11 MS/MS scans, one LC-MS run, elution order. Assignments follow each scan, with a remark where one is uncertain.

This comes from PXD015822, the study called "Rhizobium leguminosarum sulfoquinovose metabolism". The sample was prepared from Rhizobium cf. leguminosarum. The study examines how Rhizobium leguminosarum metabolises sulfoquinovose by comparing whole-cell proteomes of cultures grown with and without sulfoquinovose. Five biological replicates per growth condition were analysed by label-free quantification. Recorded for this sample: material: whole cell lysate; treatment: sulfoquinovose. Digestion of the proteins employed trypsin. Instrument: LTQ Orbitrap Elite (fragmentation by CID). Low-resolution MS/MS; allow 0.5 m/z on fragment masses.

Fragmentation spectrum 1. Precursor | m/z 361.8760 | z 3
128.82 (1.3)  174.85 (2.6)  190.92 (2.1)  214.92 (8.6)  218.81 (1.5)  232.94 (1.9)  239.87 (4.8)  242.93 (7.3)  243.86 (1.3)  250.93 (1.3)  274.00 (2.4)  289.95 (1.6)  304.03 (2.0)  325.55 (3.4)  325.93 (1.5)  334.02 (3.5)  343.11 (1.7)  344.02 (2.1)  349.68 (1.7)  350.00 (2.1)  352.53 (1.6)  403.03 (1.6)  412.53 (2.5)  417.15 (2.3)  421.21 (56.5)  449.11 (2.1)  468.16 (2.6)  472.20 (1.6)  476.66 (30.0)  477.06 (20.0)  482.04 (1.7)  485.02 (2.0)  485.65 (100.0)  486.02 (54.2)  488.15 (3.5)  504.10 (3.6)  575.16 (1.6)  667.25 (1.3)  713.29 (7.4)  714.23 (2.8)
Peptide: IEKPQALER
ID confidence: confident, 99%
Calculated monoisotopic mass: 1082.6084 Da
Precursor error: -2.1 ppm
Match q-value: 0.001
Measured neutral mass: 1082.606 Da
Stretches of unproven order: E8-R9
Marked peaks:
128.82 (1.3)(?)  174.85 (2.6)(?)  190.92 (2.1)(?)  214.92 (8.6)(a_2)  218.81 (1.5)(?)  232.94 (1.9)(?)  239.87 (4.8)(?)  242.93 (7.3)(b_2)  243.86 (1.3)(?)  250.93 (1.3)(?)  274.00 (2.4)(?)  289.95 (1.6)(?)  304.03 (2.0)(y_2)  325.55 (3.4)(?)  325.93 (1.5)(?)  334.02 (3.5)(b_6^2)  343.11 (1.7)(?)  344.02 (2.1)(?)  349.68 (1.7)(?)  350.00 (2.1)(?)  352.53 (1.6)(?)  403.03 (1.6)(?)  412.53 (2.5)(?)  417.15 (2.3)(y_3)  421.21 (56.5)(y_7^2)  449.11 (2.1)(?)  468.16 (2.6)(b_4)  472.20 (1.6)(?)  476.66 (30.0)(y_8-18^2)  477.06 (20.0)(?)  482.04 (1.7)(?)  485.02 (2.0)(?)  485.65 (100.0)(y_8^2)  486.02 (54.2)(?)  488.15 (3.5)(y_4)  504.10 (3.6)(?)  575.16 (1.6)(?)  667.25 (1.3)(b_6)  713.29 (7.4)(y_6)  714.23 (2.8)(y_6 isotope)

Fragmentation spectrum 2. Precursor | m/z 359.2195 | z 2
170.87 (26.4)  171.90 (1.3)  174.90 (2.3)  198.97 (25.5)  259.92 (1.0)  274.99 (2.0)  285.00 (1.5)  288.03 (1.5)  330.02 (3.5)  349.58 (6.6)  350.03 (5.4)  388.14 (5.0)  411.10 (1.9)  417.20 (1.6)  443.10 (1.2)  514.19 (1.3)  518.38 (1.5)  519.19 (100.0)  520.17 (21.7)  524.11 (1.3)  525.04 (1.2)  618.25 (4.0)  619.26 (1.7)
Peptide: VVMLAGK
ID confidence: confident, 99%
Calculated monoisotopic mass: 716.4255 Da
Precursor error: -1.4 ppm
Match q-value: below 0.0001
Measured neutral mass: 716.424 Da
Stretches of unproven order: G6-K7
Marked peaks:
170.87 (26.4)(a_2)  171.90 (1.3)(?)  174.90 (2.3)(?)  198.97 (25.5)(b_2)  259.92 (1.0)(?)  274.99 (2.0)(?)  285.00 (1.5)(?)  288.03 (1.5)(?)  330.02 (3.5)(b_3)  349.58 (6.6)(?)  350.03 (5.4)(parent-18^2)  388.14 (5.0)(y_4)  411.10 (1.9)(?)  417.20 (1.6)(?)  443.10 (1.2)(b_4)  514.19 (1.3)(b_5)  518.38 (1.5)(?)  519.19 (100.0)(y_5)  520.17 (21.7)(y_5 isotope)  524.11 (1.3)(?)  525.04 (1.2)(?)  618.25 (4.0)(y_6)  619.26 (1.7)(y_6 isotope)

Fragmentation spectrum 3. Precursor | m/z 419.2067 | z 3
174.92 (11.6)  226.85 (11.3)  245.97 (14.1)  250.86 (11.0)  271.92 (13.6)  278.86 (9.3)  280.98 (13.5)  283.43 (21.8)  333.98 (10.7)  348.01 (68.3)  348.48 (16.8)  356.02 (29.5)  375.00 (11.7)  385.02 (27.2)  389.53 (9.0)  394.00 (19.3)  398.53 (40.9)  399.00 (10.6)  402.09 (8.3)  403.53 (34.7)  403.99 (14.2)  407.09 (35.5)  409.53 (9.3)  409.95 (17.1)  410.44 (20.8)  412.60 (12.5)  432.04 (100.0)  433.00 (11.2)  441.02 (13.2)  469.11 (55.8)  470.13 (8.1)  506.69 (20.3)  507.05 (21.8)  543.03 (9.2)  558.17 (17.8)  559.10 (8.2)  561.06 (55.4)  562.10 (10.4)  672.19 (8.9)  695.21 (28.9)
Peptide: AHFLPEEGEAR
ID confidence: confident, 99%
Calculated monoisotopic mass: 1254.5993 Da
Precursor error: -0.8 ppm
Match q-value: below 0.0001
Measured neutral mass: 1254.598 Da
Stretches of unproven order: A1-F3
Marked peaks:
174.92 (11.6)(y_1)  226.85 (11.3)(?)  245.97 (14.1)(y_2)  250.86 (11.0)(?)  271.92 (13.6)(?)  278.86 (9.3)(?)  280.98 (13.5)(y_5^2)  283.43 (21.8)(b_5^2)  333.98 (10.7)(?)  348.01 (68.3)(b_6^2)  348.48 (16.8)(?)  356.02 (29.5)(b_3)  375.00 (11.7)(y_3)  385.02 (27.2)(?)  389.53 (9.0)(?)  394.00 (19.3)(y_7^2)  398.53 (40.9)(?)  399.00 (10.6)(?)  402.09 (8.3)(?)  403.53 (34.7)(b_7-18^2)  403.99 (14.2)(?)  407.09 (35.5)(?)  409.53 (9.3)(?)  409.95 (17.1)(?)  410.44 (20.8)(?)  412.60 (12.5)(b_7^2)  432.04 (100.0)(y_4)  433.00 (11.2)(y_4 isotope)  441.02 (13.2)(b_8^2)  469.11 (55.8)(b_4)  470.13 (8.1)(b_4 isotope)  506.69 (20.3)(?)  507.05 (21.8)(?)  543.03 (9.2)(?)  558.17 (17.8)(?)  559.10 (8.2)(?)  561.06 (55.4)(y_5)  562.10 (10.4)(y_5 isotope)  672.19 (8.9)(?)  695.21 (28.9)(b_6)

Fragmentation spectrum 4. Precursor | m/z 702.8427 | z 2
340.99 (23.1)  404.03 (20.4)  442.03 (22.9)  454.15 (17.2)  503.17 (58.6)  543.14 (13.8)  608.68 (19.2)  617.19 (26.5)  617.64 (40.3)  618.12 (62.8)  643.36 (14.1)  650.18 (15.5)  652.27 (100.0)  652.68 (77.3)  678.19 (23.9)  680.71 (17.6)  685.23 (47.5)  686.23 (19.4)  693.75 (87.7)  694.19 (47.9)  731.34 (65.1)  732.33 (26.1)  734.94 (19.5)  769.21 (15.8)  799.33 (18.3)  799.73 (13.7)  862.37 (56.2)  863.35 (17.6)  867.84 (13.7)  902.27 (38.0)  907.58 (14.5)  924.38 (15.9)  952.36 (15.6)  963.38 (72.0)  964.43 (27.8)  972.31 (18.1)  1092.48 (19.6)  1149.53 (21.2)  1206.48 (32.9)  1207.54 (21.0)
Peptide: TPGGETMLDVQTR
ID confidence: confident, 99%
Calculated monoisotopic mass: 1403.6715 Da
Precursor error: -0.4 ppm
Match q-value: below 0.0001
From protein: Histidine phosphatase family protein (HLI17_29810, A0A7Y2RAI0)
Protein positions: 116-128
Measured neutral mass: 1403.671 Da
Stretches of unproven order: Q11-R13
Marked peaks:
340.99 (23.1)(?)  404.03 (20.4)(y_3)  442.03 (22.9)(b_5)  454.15 (17.2)(?)  503.17 (58.6)(y_4)  543.14 (13.8)(b_6)  608.68 (19.2)(?)  617.19 (26.5)(?)  617.64 (40.3)(?)  618.12 (62.8)(y_5)  643.36 (14.1)(y_12-18^2)  650.18 (15.5)(?)  652.27 (100.0)(y_12^2)  652.68 (77.3)(?)  678.19 (23.9)(?)  680.71 (17.6)(?)  685.23 (47.5)(?)  686.23 (19.4)(?)  693.75 (87.7)(parent-18^2)  694.19 (47.9)(?)  731.34 (65.1)(y_6)  732.33 (26.1)(y_6 isotope)  734.94 (19.5)(?)  769.21 (15.8)(b_8-18)  799.33 (18.3)(?)  799.73 (13.7)(?)  862.37 (56.2)(y_7)  863.35 (17.6)(y_7 isotope)  867.84 (13.7)(?)  902.27 (38.0)(b_9)  907.58 (14.5)(?)  924.38 (15.9)(?)  952.36 (15.6)(?)  963.38 (72.0)(y_8)  964.43 (27.8)(y_8 isotope)  972.31 (18.1)(?)  1092.48 (19.6)(y_9)  1149.53 (21.2)(y_10)  1206.48 (32.9)(y_11)  1207.54 (21.0)(y_11 isotope)

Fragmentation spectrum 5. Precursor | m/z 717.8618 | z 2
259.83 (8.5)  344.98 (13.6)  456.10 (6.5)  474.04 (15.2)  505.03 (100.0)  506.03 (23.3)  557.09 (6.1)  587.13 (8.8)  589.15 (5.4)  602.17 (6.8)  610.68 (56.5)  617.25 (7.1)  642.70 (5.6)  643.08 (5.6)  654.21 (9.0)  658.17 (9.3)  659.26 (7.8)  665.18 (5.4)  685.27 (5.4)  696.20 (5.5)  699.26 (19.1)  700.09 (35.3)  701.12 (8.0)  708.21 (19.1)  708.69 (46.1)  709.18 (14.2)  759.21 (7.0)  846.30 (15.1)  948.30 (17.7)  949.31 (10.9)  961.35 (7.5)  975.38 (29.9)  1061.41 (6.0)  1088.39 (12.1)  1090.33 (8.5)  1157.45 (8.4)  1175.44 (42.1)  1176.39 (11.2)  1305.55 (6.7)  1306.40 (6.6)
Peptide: MQSIESTALEPTK
ID confidence: confident, 99%
Calculated monoisotopic mass: 1433.7072 Da
Precursor error: +1.3 ppm
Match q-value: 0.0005
Measured neutral mass: 1433.709 Da
Stretches of unproven order: M1-Q2, S6-T7, P11-K13
Marked peaks:
259.83 (8.5)(b_2)  344.98 (13.6)(y_3)  456.10 (6.5)(y_4-18)  474.04 (15.2)(y_4)  505.03 (100.0)(?)  506.03 (23.3)(?)  557.09 (6.1)(?)  587.13 (8.8)(y_5)  589.15 (5.4)(b_5)  602.17 (6.8)(?)  610.68 (56.5)(?)  617.25 (7.1)(?)  642.70 (5.6)(?)  643.08 (5.6)(y_12-18^2)  654.21 (9.0)(?)  658.17 (9.3)(y_6)  659.26 (7.8)(?)  665.18 (5.4)(?)  685.27 (5.4)(?)  696.20 (5.5)(?)  699.26 (19.1)(?)  700.09 (35.3)(?)  701.12 (8.0)(?)  708.21 (19.1)(?)  708.69 (46.1)(parent-18^2)  709.18 (14.2)(?)  759.21 (7.0)(?)  846.30 (15.1)(y_8)  948.30 (17.7)(?)  949.31 (10.9)(?)  961.35 (7.5)(b_9)  975.38 (29.9)(y_9)  1061.41 (6.0)(?)  1088.39 (12.1)(y_10)  1090.33 (8.5)(b_10)  1157.45 (8.4)(y_11-18)  1175.44 (42.1)(y_11)  1176.39 (11.2)(y_11 isotope)  1305.55 (6.7)(?)  1306.40 (6.6)(?)

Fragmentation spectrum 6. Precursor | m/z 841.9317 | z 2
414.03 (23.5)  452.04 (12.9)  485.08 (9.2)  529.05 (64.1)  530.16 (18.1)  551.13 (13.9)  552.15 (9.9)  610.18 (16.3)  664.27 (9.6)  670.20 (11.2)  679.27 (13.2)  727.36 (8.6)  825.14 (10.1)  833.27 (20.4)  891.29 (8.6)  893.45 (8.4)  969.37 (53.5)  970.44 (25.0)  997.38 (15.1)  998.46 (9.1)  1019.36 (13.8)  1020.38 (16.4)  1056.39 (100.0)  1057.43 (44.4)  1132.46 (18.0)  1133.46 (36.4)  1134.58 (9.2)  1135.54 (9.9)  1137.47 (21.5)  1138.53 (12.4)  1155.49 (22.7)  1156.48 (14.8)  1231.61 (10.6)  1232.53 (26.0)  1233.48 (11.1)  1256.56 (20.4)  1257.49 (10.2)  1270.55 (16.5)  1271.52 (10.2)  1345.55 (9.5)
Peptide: GGSHLVLEVDEADLTK
ID confidence: tentative, 60%
Measured neutral mass: 1681.849 Da
Marked peaks:
414.03 (23.5)(?)  452.04 (12.9)(b_5)  485.08 (9.2)(?)  529.05 (64.1)(?)  530.16 (18.1)(?)  551.13 (13.9)(b_6)  552.15 (9.9)(?)  610.18 (16.3)(?)  664.27 (9.6)(b_7)  670.20 (11.2)(?)  679.27 (13.2)(?)  727.36 (8.6)(?)  825.14 (10.1)(?)  833.27 (20.4)(?)  891.29 (8.6)(?)  893.45 (8.4)(?)  969.37 (53.5)(?)  970.44 (25.0)(?)  997.38 (15.1)(?)  998.46 (9.1)(?)  1019.36 (13.8)(y_9)  1020.38 (16.4)(?)  1056.39 (100.0)(?)  1057.43 (44.4)(?)  1132.46 (18.0)(y_10)  1133.46 (36.4)(?)  1134.58 (9.2)(?)  1135.54 (9.9)(?)  1137.47 (21.5)(?)  1138.53 (12.4)(?)  1155.49 (22.7)(?)  1156.48 (14.8)(?)  1231.61 (10.6)(y_11)  1232.53 (26.0)(?)  1233.48 (11.1)(?)  1256.56 (20.4)(?)  1257.49 (10.2)(?)  1270.55 (16.5)(?)  1271.52 (10.2)(?)  1345.55 (9.5)(?)

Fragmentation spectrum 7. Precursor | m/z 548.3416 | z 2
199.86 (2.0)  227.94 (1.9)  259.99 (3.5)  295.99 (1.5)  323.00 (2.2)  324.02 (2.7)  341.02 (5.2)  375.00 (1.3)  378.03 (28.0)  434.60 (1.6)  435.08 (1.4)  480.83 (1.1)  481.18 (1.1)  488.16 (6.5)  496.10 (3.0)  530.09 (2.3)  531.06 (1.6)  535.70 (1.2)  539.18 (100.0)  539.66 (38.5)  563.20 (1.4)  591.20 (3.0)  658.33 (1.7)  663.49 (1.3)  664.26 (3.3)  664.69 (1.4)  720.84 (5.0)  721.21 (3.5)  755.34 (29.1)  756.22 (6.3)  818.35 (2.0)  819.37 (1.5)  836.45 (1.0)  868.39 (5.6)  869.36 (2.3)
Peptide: QVIPGILDIK
ID confidence: confident, 99%
Calculated monoisotopic mass: 1094.6699 Da
Precursor error: -1.2 ppm
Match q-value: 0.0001
Measured neutral mass: 1094.669 Da
Stretches of unproven order: Q1-V2, P4-I6, I9-K10
Marked peaks:
199.86 (2.0)(a_2)  227.94 (1.9)(?)  259.99 (3.5)(y_2)  295.99 (1.5)(?)  323.00 (2.2)(b_3-18)  324.02 (2.7)(b_3-17)  341.02 (5.2)(b_3)  375.00 (1.3)(?)  378.03 (28.0)(y_7^2)  434.60 (1.6)(?)  435.08 (1.4)(?)  480.83 (1.1)(?)  481.18 (1.1)(?)  488.16 (6.5)(y_4)  496.10 (3.0)(?)  530.09 (2.3)(?)  531.06 (1.6)(?)  535.70 (1.2)(?)  539.18 (100.0)(parent-18^2)  539.66 (38.5)(?)  563.20 (1.4)(?)  591.20 (3.0)(b_6-17)  658.33 (1.7)(?)  663.49 (1.3)(?)  664.26 (3.3)(?)  664.69 (1.4)(?)  720.84 (5.0)(?)  721.21 (3.5)(b_7)  755.34 (29.1)(y_7)  756.22 (6.3)(y_7 isotope)  818.35 (2.0)(b_8-18)  819.37 (1.5)(?)  836.45 (1.0)(?)  868.39 (5.6)(y_8)  869.36 (2.3)(y_8 isotope)

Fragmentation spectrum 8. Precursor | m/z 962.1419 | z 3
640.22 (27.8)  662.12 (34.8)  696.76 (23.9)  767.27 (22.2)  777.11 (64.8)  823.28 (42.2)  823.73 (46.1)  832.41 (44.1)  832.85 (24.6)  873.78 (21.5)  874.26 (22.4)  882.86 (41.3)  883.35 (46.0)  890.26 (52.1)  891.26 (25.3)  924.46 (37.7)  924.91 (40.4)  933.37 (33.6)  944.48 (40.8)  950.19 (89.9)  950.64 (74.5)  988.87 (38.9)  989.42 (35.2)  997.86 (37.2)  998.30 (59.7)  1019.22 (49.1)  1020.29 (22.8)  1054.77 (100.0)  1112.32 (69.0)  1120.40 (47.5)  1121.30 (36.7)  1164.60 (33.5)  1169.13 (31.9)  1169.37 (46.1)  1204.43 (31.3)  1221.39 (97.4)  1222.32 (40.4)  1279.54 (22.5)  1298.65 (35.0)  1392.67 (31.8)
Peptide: AALRPLENEAVDIGTLTTEIDNEEDR
ID confidence: fairly confident, 90%
Calculated monoisotopic mass: 2883.4098 Da
Precursor error: -2.0 ppm
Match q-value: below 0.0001
Measured neutral mass: 2883.404 Da
Stretches of unproven order: A1-V11, G14-L16, E23-R26
Marked peaks:
640.22 (27.8)(b_12^2)  662.12 (34.8)(y_5)  696.76 (23.9)(b_13^2)  767.27 (22.2)(b_15-17^2 or b_15-18^2)  777.11 (64.8)(y_6)  823.28 (42.2)(?)  823.73 (46.1)(?)  832.41 (44.1)(b_16^2)  832.85 (24.6)(?)  873.78 (21.5)(b_17-18^2)  874.26 (22.4)(?)  882.86 (41.3)(?)  883.35 (46.0)(b_17^2)  890.26 (52.1)(y_7)  891.26 (25.3)(y_7 isotope)  924.46 (37.7)(?)  924.91 (40.4)(?)  933.37 (33.6)(b_18^2)  944.48 (40.8)(?)  950.19 (89.9)(?)  950.64 (74.5)(?)  988.87 (38.9)(?)  989.42 (35.2)(?)  997.86 (37.2)(?)  998.30 (59.7)(b_19^2)  1019.22 (49.1)(y_8)  1020.29 (22.8)(y_8 isotope)  1054.77 (100.0)(b_20^2)  1112.32 (69.0)(b_21^2)  1120.40 (47.5)(y_9)  1121.30 (36.7)(y_9 isotope)  1164.60 (33.5)(b_11)  1169.13 (31.9)(?)  1169.37 (46.1)(b_22^2)  1204.43 (31.3)(?)  1221.39 (97.4)(y_10)  1222.32 (40.4)(y_10 isotope)  1279.54 (22.5)(b_12)  1298.65 (35.0)(?)  1392.67 (31.8)(b_13)

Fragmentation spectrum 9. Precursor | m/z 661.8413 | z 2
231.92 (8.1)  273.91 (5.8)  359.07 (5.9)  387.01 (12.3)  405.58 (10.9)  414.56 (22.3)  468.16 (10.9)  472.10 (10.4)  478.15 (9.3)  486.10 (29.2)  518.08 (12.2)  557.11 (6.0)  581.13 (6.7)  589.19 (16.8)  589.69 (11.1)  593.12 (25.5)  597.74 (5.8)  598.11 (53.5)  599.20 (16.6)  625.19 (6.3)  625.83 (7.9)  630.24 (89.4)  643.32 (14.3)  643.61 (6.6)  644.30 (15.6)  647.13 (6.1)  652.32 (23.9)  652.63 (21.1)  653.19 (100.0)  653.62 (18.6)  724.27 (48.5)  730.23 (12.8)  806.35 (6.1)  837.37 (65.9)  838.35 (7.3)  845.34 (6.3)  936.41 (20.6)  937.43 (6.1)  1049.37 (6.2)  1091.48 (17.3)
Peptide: SADLVLMDFVGR
ID confidence: confident, 99%
Calculated monoisotopic mass: 1321.6700 Da
Precursor error: -1.5 ppm
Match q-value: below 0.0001
Measured neutral mass: 1321.668 Da
Stretches of unproven order: S1-D3, F9-V10, G11-R12
Marked peaks:
231.92 (8.1)(y_2)  273.91 (5.8)(b_3)  359.07 (5.9)(a_4)  387.01 (12.3)(b_4)  405.58 (10.9)(?)  414.56 (22.3)(?)  468.16 (10.9)(b_5-18)  472.10 (10.4)(?)  478.15 (9.3)(y_4)  486.10 (29.2)(b_5)  518.08 (12.2)(?)  557.11 (6.0)(?)  581.13 (6.7)(b_6-18)  589.19 (16.8)(?)  589.69 (11.1)(?)  593.12 (25.5)(y_5)  597.74 (5.8)(?)  598.11 (53.5)(?)  599.20 (16.6)(?)  625.19 (6.3)(?)  625.83 (7.9)(?)  630.24 (89.4)(?)  643.32 (14.3)(?)  643.61 (6.6)(?)  644.30 (15.6)(?)  647.13 (6.1)(?)  652.32 (23.9)(?)  652.63 (21.1)(?)  653.19 (100.0)(parent-18^2)  653.62 (18.6)(?)  724.27 (48.5)(y_6)  730.23 (12.8)(b_7)  806.35 (6.1)(?)  837.37 (65.9)(y_7)  838.35 (7.3)(y_7 isotope)  845.34 (6.3)(b_8)  936.41 (20.6)(y_8)  937.43 (6.1)(y_8 isotope)  1049.37 (6.2)(y_9)  1091.48 (17.3)(b_10)

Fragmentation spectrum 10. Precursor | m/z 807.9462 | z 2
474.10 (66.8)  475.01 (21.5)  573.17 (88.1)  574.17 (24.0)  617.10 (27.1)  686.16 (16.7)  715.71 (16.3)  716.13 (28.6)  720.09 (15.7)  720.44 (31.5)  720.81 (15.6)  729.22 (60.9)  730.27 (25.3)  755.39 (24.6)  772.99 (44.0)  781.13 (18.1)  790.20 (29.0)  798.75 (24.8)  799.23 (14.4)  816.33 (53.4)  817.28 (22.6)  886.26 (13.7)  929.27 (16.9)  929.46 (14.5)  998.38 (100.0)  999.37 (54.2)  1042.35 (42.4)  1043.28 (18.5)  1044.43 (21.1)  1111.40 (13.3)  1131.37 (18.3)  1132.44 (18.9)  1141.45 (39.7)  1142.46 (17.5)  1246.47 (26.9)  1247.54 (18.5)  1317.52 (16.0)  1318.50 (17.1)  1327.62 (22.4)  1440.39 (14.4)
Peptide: LALADSDLSGVVWLR
ID confidence: tentative, 50%
Runners-up: IALADSDLSGVVWLR - tentative, 50%
The I/L forms fit the peaks equally well.
Measured neutral mass: 1613.878 Da
Marked peaks, assuming the first:
474.10 (66.8)(y_3)  475.01 (21.5)(y_3 isotope)  573.17 (88.1)(y_4)  574.17 (24.0)(y_4 isotope)  617.10 (27.1)(?)  686.16 (16.7)(b_7)  715.71 (16.3)(y_13^2)  716.13 (28.6)(?)  720.09 (15.7)(?)  720.44 (31.5)(?)  720.81 (15.6)(?)  729.22 (60.9)(y_6)  730.27 (25.3)(y_6 isotope)  755.39 (24.6)(?)  772.99 (44.0)(?)  781.13 (18.1)(?)  790.20 (29.0)(?)  798.75 (24.8)(parent-18^2)  799.23 (14.4)(b_8)  816.33 (53.4)(y_7)  817.28 (22.6)(y_7 isotope)  886.26 (13.7)(b_9)  929.27 (16.9)(y_8)  929.46 (14.5)(?)  998.38 (100.0)(?)  999.37 (54.2)(?)  1042.35 (42.4)(b_11)  1043.28 (18.5)(b_11 isotope)  1044.43 (21.1)(y_9)  1111.40 (13.3)(?)  1131.37 (18.3)(y_10)  1132.44 (18.9)(?)  1141.45 (39.7)(b_12)  1142.46 (17.5)(b_12 isotope)  1246.47 (26.9)(y_11)  1247.54 (18.5)(y_11 isotope)  1317.52 (16.0)(y_12)  1318.50 (17.1)(?)  1327.62 (22.4)(b_13)  1440.39 (14.4)(?)

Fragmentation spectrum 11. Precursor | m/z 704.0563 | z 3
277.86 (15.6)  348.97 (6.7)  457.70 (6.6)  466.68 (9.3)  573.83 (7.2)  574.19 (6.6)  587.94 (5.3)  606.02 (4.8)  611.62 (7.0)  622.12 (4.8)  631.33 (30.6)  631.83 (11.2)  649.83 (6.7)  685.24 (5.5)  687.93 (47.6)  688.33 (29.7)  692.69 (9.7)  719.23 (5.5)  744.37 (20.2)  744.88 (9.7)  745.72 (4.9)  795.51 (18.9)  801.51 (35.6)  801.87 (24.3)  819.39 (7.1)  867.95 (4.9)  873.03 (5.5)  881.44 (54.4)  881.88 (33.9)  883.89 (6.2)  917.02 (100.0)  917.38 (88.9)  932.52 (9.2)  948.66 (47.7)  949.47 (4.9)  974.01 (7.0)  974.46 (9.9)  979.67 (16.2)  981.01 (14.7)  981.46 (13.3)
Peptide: YNAC[+57.0215]NLLDTIHPLLLIAR
ID confidence: confident, 99%
Calculated monoisotopic mass: 2109.1405 Da
Precursor error: +3.1 ppm
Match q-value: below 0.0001
Measured neutral mass: 2109.147 Da
Stretches of unproven order: T9-I10, P12-R18
Marked peaks:
277.86 (15.6)(b_2)  348.97 (6.7)(b_3)  457.70 (6.6)(?)  466.68 (9.3)(y_8^2)  573.83 (7.2)(y_10^2)  574.19 (6.6)(?)  587.94 (5.3)(?)  606.02 (4.8)(?)  611.62 (7.0)(?)  622.12 (4.8)(?)  631.33 (30.6)(y_11^2)  631.83 (11.2)(?)  649.83 (6.7)(?)  685.24 (5.5)(?)  687.93 (47.6)(y_12^2)  688.33 (29.7)(?)  692.69 (9.7)(?)  719.23 (5.5)(b_6-17)  744.37 (20.2)(y_13^2)  744.88 (9.7)(?)  745.72 (4.9)(?)  795.51 (18.9)(y_7)  801.51 (35.6)(y_14^2)  801.87 (24.3)(?)  819.39 (7.1)(?)  867.95 (4.9)(?)  873.03 (5.5)(?)  881.44 (54.4)(y_15^2)  881.88 (33.9)(?)  883.89 (6.2)(?)  917.02 (100.0)(y_16^2)  917.38 (88.9)(?)  932.52 (9.2)(y_8)  948.66 (47.7)(?)  949.47 (4.9)(?)  974.01 (7.0)(?)  974.46 (9.9)(y_17^2)  979.67 (16.2)(?)  981.01 (14.7)(?)  981.46 (13.3)(?)